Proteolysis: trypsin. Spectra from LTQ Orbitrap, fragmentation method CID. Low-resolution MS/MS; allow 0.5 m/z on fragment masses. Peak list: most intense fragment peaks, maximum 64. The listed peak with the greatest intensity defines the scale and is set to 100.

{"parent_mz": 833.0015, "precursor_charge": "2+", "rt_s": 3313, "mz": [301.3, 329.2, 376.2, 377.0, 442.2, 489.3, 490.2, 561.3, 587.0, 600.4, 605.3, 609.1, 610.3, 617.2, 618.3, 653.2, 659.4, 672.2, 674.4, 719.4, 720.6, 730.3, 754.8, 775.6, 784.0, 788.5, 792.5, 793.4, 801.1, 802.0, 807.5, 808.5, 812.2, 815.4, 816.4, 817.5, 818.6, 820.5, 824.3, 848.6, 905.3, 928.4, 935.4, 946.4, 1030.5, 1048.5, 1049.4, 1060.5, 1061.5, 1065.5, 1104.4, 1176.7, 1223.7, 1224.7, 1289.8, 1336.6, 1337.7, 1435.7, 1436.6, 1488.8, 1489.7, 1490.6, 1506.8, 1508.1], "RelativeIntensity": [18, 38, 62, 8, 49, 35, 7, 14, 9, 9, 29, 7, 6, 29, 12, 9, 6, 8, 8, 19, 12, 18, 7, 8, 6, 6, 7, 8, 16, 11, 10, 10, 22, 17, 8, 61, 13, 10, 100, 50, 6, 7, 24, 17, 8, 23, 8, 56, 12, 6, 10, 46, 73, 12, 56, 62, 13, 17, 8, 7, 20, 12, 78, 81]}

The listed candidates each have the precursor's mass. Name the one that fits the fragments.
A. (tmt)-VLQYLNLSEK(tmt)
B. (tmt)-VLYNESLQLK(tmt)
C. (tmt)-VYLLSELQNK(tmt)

Candidate B: (tmt)-VLYNESLQLK(tmt). Count of matched b and y ions: 6 for A, 18 for B and 9 for C.

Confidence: very high
Peak labels:
301.3	a1
329.2	b1
376.2	y1
442.2	b2
489.3	y2
490.2	y2 isotope
600.4	y3-NH3
605.3	b3
617.2	y3
618.3	y3 isotope
719.4	b4
730.3	y4
817.5	y5
818.6	y5 isotope
824.3	precursor-H2O++
848.6	b5
928.4	y6-H2O
935.4	b6
946.4	y6
1030.5	b7-H2O
1048.5	b7
1049.4	b7 isotope
1060.5	y7
1061.5	y7 isotope
1176.7	b8
1223.7	y8
1224.7	y8 isotope
1289.8	b9
1336.6	y9
1337.7	y9 isotope